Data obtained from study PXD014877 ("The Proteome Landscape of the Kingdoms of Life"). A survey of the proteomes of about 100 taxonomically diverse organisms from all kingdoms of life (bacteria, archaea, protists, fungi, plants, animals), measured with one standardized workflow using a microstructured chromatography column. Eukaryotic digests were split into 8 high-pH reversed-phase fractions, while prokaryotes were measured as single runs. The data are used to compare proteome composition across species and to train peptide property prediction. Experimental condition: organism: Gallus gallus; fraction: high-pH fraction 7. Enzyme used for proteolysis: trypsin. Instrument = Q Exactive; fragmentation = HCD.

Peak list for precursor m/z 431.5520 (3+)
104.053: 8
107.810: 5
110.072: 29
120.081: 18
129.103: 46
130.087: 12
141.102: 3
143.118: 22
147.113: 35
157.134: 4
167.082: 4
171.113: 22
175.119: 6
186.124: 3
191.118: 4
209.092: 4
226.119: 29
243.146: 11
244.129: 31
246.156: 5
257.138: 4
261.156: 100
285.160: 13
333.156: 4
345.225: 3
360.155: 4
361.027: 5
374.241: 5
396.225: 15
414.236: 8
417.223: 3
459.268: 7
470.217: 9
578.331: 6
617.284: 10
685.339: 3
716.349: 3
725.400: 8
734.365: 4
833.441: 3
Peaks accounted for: 104.053: imm(M), 459.268: y4, 175.119: y1, 246.156: y2, 734.365: y7, 716.349: y7-H2O, 685.339: b6-H2O, 345.225: y3
Matches:
1. EMIK[Carbamidomethyl]SGMNVAR - very low, 30%